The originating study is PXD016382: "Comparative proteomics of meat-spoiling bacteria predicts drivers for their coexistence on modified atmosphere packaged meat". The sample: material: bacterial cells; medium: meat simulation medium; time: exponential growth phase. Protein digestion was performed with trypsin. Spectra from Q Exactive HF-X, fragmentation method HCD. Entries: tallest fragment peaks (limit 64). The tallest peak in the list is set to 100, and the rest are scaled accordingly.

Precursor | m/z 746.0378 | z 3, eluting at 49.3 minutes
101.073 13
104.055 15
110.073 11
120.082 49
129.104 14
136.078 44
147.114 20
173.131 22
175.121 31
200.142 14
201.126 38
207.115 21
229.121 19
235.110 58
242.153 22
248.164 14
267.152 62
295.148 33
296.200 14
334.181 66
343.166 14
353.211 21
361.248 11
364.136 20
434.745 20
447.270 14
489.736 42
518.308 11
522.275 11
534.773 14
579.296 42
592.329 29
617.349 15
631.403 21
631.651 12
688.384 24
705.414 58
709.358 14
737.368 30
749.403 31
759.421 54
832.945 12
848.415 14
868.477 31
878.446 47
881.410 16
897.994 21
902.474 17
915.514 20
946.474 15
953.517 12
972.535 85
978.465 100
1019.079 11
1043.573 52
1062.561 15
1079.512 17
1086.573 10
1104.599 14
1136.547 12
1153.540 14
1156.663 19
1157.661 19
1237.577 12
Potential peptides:
1. HVNQIIYMSATPGDYELER - 99%
Chemical formula: C98H150N26O32S; Theoretical neutral mass: 2235.0630 Da; Mass error: +12.8 ppm; Intensity explained: 33%; Stretches of unproven order: H1-I5, S9-A10, G13-D14, Y15-E18
Matched peaks: Q immonium = 101.073 | M immonium = 104.055 | H immonium = 110.073 | Y immonium = 136.078 | y1 = 175.121 | b6++ = 353.211 | b7++ = 434.745 | y8++ = 489.736 | b9-H2O++ = 534.773 | b10++ = 579.296 | b5 = 592.329 | b6-NH3 = 688.384 | b6 = 705.414 | y5 = 709.358 | b7 = 868.477 | y7 = 881.410 | y8 = 978.465 | y9 = 1079.512 | y11 = 1237.577
Likely co-fragmented peptide: SFVLAGGVAANSQLR, charge 2, m/z 745.42; its peaks: b2 = 235.110 | b3 = 334.181 | y7 = 759.421 | y9 = 915.514 | y10 = 972.535 | y11 = 1043.573 | y12 = 1156.663